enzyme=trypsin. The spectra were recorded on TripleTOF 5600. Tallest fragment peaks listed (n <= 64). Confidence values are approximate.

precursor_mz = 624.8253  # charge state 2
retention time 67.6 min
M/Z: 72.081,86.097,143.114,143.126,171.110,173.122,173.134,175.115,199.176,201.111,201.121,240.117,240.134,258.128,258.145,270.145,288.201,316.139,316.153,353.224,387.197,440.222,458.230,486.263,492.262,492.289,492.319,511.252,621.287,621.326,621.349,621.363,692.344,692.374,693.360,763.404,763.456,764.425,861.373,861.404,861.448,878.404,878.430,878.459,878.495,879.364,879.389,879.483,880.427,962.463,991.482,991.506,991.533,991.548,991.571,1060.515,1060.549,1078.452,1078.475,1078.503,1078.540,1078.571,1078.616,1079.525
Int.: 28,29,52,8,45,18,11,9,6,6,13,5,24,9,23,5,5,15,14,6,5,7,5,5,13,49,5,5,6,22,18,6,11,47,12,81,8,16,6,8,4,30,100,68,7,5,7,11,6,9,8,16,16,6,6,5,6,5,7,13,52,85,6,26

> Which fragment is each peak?
175.115 -> y1 +R, 288.201 -> y2 +I, 492.289 -> y4 +GF, 621.326 -> y5 +E, 692.374 -> y6 +A, 763.404 -> y7 +A, 878.430 -> y8 +D, 991.533 -> y9 +L, 1078.540 -> y10 +S, 171.110 -> b2 +AV, 258.145 -> b3 +S, 486.263 -> b5 +LD, 861.404 -> y8-NH3, 1060.549 -> y10-H2O, 240.134 -> b3-H2O, 353.224 -> b4-H2O, 143.114 -> a2, 201.121 -> internal SL, 316.153 -> internal SLD, 72.081 -> imm(V), 86.097 -> imm(L/I)

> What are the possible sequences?
AVSLDAAEGFIR - 0.99

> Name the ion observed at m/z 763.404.
It is y7 at m/z 763.404: the last 7 residues (AAEGFIR), charge 1+.

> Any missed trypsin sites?
No, none.

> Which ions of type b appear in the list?
b2, b3 and b5.